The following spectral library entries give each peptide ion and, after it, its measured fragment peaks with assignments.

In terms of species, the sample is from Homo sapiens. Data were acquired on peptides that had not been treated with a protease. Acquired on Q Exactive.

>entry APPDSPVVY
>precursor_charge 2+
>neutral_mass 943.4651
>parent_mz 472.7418
picco 926.392: 69,
picco 815.360: 20,
picco 763.400: 31 = b8,
picco 763.330: 100,
picco 745.391: 6 = b8-H2O,
picco 737.347: 5,
picco 735.404: 25 = a8,
picco 735.333: 5,
picco 719.306: 8,
picco 717.325: 9,
picco 692.360: 23,
picco 664.330: 95 = b7,
picco 646.319: 12 = b7-H2O,
picco 636.336: 37 = a7,
picco 617.265: 8,
picco 593.293: 27 = internal PPDSPV,
picco 565.277: 14,
picco 553.300: 12,
picco 547.254: 6 = b6-H2O,
picco 531.296: 7,
picco 525.303: 6,
picco 522.256: 6,
picco 496.240: 9 = internal PDSPV,
picco 468.206: 29 = b5,
picco 454.226: 15,
picco 452.254: 5,
picco 450.199: 10 = b5-H2O,
picco 401.288: 6,
picco 397.171: 29 = internal PPDS,
picco 391.176: 4,
picco 386.171: 6,
picco 381.176: 9 = b4,
picco 379.161: 6,
picco 365.219: 5,
picco 355.162: 6,
picco 353.183: 4 = a4,
picco 346.650: 11,
picco 326.653: 5,
picco 323.647: 12,
picco 310.140: 12 = internal PPD,
picco 304.640: 6,
picco 300.119: 8 = internal PDS,
picco 293.113: 5,
picco 284.125: 5,
picco 283.134: 6,
picco 281.150: 17 = y2,
picco 269.138: 10,
picco 247.108: 5,
picco 233.129: 5,
picco 229.154: 8,
picco 223.075: 4,
picco 197.129: 9,
picco 187.107: 7,
picco 182.081: 87 = y1,
picco 169.134: 9,
picco 169.098: 11 = b2,
picco 165.055: 58,
picco 147.044: 5,
picco 141.103: 11 = a2,
picco 136.076: 80 = imm Y,
picco 132.102: 4,
picco 129.102: 7,
picco 123.044: 6,
picco 120.079: 10
Assignment confidence: 99%

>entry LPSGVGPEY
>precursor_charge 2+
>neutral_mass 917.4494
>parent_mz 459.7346
picco 787.349: 7,
picco 737.386: 22 = b8,
picco 719.367: 8 = b8-H2O,
picco 709.385: 18 = a8,
picco 672.399: 7,
picco 639.262: 12,
picco 624.302: 10,
picco 557.367: 13,
picco 538.288: 7,
picco 528.229: 8,
picco 511.288: 62 = b6,
picco 510.219: 32,
picco 493.671: 10,
picco 492.207: 33,
picco 483.292: 27 = a6,
picco 454.266: 14 = b5,
picco 441.198: 8,
picco 426.271: 23 = a5,
picco 423.188: 33,
picco 416.224: 14,
picco 398.204: 10 = internal PSGVG,
picco 395.192: 100,
picco 361.243: 7,
picco 355.199: 6 = b4,
picco 347.171: 19,
picco 346.124: 15,
picco 341.183: 15 = internal PSGV,
picco 333.104: 11,
picco 328.114: 11,
picco 324.119: 47,
picco 313.188: 8,
picco 312.156: 11,
picco 302.135: 7,
picco 299.062: 12,
picco 293.114: 9 = y2-H2O,
picco 284.124: 20 = internal GPE,
picco 261.090: 7,
picco 243.134: 45,
picco 241.082: 7,
picco 239.096: 14,
picco 227.103: 10,
picco 225.043: 12,
picco 221.084: 6,
picco 219.149: 13,
picco 217.081: 15,
picco 216.123: 12,
picco 215.103: 7,
picco 213.086: 20,
picco 211.145: 10 = b2,
picco 209.092: 31,
picco 197.128: 19,
picco 187.108: 36,
picco 185.092: 6,
picco 183.150: 9 = a2,
picco 182.081: 78 = y1,
picco 181.097: 10,
picco 166.086: 7,
picco 165.055: 52,
picco 155.082: 9,
picco 136.076: 69 = imm Y,
picco 132.102: 66,
picco 130.050: 7,
picco 129.102: 12,
picco 120.081: 38
Assignment confidence: 98%

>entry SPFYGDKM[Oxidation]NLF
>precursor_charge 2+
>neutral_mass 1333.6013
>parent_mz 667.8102
picco 1220.552: 89,
picco 1150.539: 21,
picco 1141.530: 37,
picco 1123.513: 88,
picco 1105.515: 11,
picco 1086.521: 14 = y9-CH4SO,
picco 1069.503: 10,
picco 1056.444: 58 = b9,
picco 1040.446: 14,
picco 1039.478: 42,
picco 1003.454: 52 = y8,
picco 985.444: 14 = y8-H2O,
picco 976.431: 88,
picco 975.423: 10,
picco 942.417: 25,
picco 939.459: 20 = y8-CH4SO,
picco 924.405: 13,
picco 922.434: 9,
picco 905.397: 59,
picco 875.422: 21,
picco 872.360: 18,
picco 840.395: 46 = y7,
picco 838.372: 21,
picco 828.333: 23,
picco 810.382: 22,
picco 806.332: 87,
picco 795.367: 28 = b7,
picco 776.394: 18 = y7-CH4SO,
picco 773.374: 11,
picco 725.298: 11,
picco 707.261: 65,
picco 681.302: 11,
picco 675.311: 30,
picco 660.269: 12,
picco 647.315: 12,
picco 625.257: 15,
picco 526.190: 14,
picco 514.305: 12,
picco 495.224: 20 = b4,
picco 467.229: 23 = a4,
picco 448.182: 24,
picco 429.252: 13,
picco 429.089: 14,
picco 415.234: 34,
picco 387.240: 13,
picco 359.029: 88,
picco 355.069: 17,
picco 332.160: 59 = b3,
picco 316.166: 43,
picco 314.149: 13 = b3-H2O,
picco 293.114: 14,
picco 283.144: 21,
picco 277.117: 13,
picco 245.129: 38,
picco 217.134: 43,
picco 213.087: 15,
picco 211.144: 19,
picco 185.092: 49 = b2,
picco 183.149: 21,
picco 182.081: 10,
picco 166.086: 27 = y1,
picco 157.097: 44 = a2,
picco 136.076: 47 = imm Y,
picco 120.079: 100 = imm F
Assignment confidence: 90%
Lower-ranked matches: SPFYGDKMNLY (prob. 10%)

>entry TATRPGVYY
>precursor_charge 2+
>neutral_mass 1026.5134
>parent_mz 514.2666
picco 956.436: 10,
picco 926.474: 13 = y8,
picco 859.384: 9,
picco 855.432: 80 = y7,
picco 846.448: 61 = b8,
picco 830.423: 6,
picco 828.431: 9 = b8-H2O,
picco 818.451: 51 = a8,
picco 801.433: 8,
picco 800.439: 6,
picco 754.387: 5 = y6,
picco 745.396: 3,
picco 734.356: 3,
picco 717.333: 26,
picco 716.350: 11,
picco 696.322: 8,
picco 683.383: 100 = b7,
picco 678.313: 3,
picco 674.350: 3,
picco 665.374: 11 = b7-H2O,
picco 655.389: 63 = a7,
picco 637.381: 5,
picco 603.288: 5,
picco 598.287: 4 = y5,
picco 594.332: 3,
picco 584.317: 14 = b6,
picco 566.298: 3 = b6-H2O,
picco 532.252: 7,
picco 531.266: 4,
picco 505.756: 3 = precursor-NH3 2+,
picco 504.258: 3,
picco 493.263: 7,
picco 464.219: 2,
picco 433.188: 3,
picco 432.202: 2,
picco 430.243: 13 = b4,
picco 423.724: 3 = b8 2+,
picco 409.729: 4,
picco 406.209: 2,
picco 401.222: 2,
picco 388.229: 3,
picco 358.678: 4,
picco 345.143: 16 = y2,
picco 342.193: 3 = b7 2+,
picco 283.129: 5,
picco 265.120: 4,
picco 254.152: 4 = internal PGV,
picco 235.120: 4,
picco 233.129: 3,
picco 229.156: 2,
picco 226.119: 3,
picco 207.276: 2,
picco 182.081: 59 = y1,
picco 173.092: 9 = b2,
picco 169.097: 4,
picco 166.055: 3,
picco 165.055: 33,
picco 147.045: 3,
picco 145.097: 23 = a2,
picco 141.103: 5,
picco 136.076: 95 = imm Y,
picco 129.102: 7,
picco 123.044: 2,
picco 120.079: 7
Assignment confidence: 99%

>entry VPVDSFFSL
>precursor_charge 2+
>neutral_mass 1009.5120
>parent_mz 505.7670
picco 861.418: 11 = b8-H2O,
picco 792.386: 12 = b7,
picco 767.416: 10,
picco 764.395: 22 = a7,
picco 762.345: 8,
picco 721.045: 9,
picco 715.394: 9,
picco 693.324: 22 = internal PVDSFF,
picco 665.321: 8,
picco 645.326: 40 = b6,
picco 627.311: 22 = b6-H2O,
picco 617.329: 38 = a6,
picco 603.386: 14,
picco 601.111: 26,
picco 599.318: 11,
picco 546.255: 34 = internal PVDSF,
picco 534.294: 9,
picco 528.245: 26,
picco 518.262: 14,
picco 500.249: 8,
picco 498.258: 14 = b5,
picco 497.205: 8 = internal DSFF,
picco 492.810: 12,
picco 480.246: 10 = b5-H2O,
picco 447.224: 16,
picco 431.239: 12,
picco 418.994: 47,
picco 417.034: 13,
picco 412.044: 9,
picco 411.223: 12 = b4,
picco 400.988: 8,
picco 399.740: 12,
picco 399.186: 18 = internal PVDS,
picco 390.178: 11,
picco 381.177: 16,
picco 350.134: 9 = internal DSF,
picco 348.193: 8 = y3-H2O,
picco 333.105: 13,
picco 332.125: 11 = internal DSF-H2O,
picco 331.100: 12,
picco 312.155: 71 = internal PVD,
picco 308.197: 9,
picco 299.062: 18,
picco 263.103: 16,
picco 261.160: 14,
picco 245.129: 9,
picco 243.135: 11,
picco 235.108: 23,
picco 233.165: 12,
picco 229.143: 8,
picco 227.103: 8,
picco 219.134: 68 = y2,
picco 217.134: 9,
picco 201.124: 16 = y2-H2O,
picco 197.129: 21 = b2,
picco 182.081: 19,
picco 173.129: 24,
picco 169.133: 19 = a2,
picco 166.087: 15,
picco 165.055: 9,
picco 136.076: 25,
picco 133.086: 23,
picco 132.102: 75 = y1,
picco 120.077: 100
Assignment confidence: 99%